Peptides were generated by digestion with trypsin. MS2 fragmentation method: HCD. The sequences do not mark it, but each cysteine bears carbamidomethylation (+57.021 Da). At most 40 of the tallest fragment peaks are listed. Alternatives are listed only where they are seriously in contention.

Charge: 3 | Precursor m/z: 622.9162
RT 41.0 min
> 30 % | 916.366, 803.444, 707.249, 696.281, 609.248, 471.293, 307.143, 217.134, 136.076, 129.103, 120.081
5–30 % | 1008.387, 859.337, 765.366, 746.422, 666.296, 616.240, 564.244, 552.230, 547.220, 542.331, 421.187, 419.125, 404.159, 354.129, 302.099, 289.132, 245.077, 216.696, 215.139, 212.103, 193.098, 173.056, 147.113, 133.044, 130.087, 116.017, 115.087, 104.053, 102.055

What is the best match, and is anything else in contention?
{"KCEECPFGYSGMNCK": "firm"}

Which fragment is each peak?
102.06 (imm. E), 104.05 (imm. M), 120.08 (imm. F), 129.10 (y1-H2O), 130.09 (y1-NH3), 133.04 (imm. C(cam)), 136.08 (imm. Y), 147.11 (y1), 289.13 (b2), 307.14 (y2), 354.13 (b5++), 404.16 (y3-NH3), 419.13 (internal CEE), 421.19 (y3), 547.22 (b4), 552.23 (y4), 609.25 (y5), 696.28 (y6), 707.25 (b5), 859.34 (y7), 916.37 (y8), 1008.39 (b8)

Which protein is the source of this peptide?
Mucin-13 (Muc13, P19467, Mus musculus), residues 465 to 479.